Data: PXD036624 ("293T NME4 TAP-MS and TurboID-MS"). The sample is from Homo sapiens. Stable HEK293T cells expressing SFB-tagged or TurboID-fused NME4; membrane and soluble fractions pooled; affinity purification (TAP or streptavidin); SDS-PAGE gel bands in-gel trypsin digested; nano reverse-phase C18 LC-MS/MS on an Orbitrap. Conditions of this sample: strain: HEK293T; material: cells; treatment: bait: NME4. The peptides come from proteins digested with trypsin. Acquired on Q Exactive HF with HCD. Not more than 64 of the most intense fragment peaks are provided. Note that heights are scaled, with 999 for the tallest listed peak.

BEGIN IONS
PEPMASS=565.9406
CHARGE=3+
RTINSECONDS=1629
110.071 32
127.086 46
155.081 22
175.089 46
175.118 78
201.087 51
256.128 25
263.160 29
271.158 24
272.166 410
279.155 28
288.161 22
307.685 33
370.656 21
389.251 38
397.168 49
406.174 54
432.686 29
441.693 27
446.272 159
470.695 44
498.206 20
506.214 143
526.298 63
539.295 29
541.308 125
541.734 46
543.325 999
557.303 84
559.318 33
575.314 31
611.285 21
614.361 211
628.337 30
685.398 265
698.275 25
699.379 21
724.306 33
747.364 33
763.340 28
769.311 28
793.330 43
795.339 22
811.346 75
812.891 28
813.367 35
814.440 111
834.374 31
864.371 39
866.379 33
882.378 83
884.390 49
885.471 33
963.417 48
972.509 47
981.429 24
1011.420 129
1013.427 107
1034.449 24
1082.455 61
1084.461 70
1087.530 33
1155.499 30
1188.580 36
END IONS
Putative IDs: {"AM[Oxidation]IGHT[Dehydrated]DSAEAAPGTIR": "low, 40%", "AMIGH[Oxidation]T[Dehydrated]DSAEAAPGTIR": "very low, 25%", "AM[Oxidation]IGHTD[Dehydrated]SAEAAPGTIR": "very low, 10%"}
These differ only in where the modification sits.
Neutral mass: 1694.800 Da
Explained peaks under the best match:
543.33	y5+
272.17	y5++
685.40	y7+
614.36	y6+
446.27	y4+
506.21	b10++
1011.42	b10+
814.44	y8+
882.38	b9+
175.12	y1+
811.35	b8+
526.30	y5-NH3+
1082.46	b11+
406.17	b8++
201.09	AE internal
397.17	b8-H2O++
972.51	y10+
541.73	b11++
793.33	b8-H2O+
864.37	b9-H2O+
389.25	y3+
724.31	b7+
885.47	y9+
1087.53	y11+
307.69	y6++
110.07	imm(H)
432.69	b9-H2O++
263.16	y5-H2O++
812.89	y16++
441.69	b9++
256.13	PGT internal
155.08	b2-CH4SO+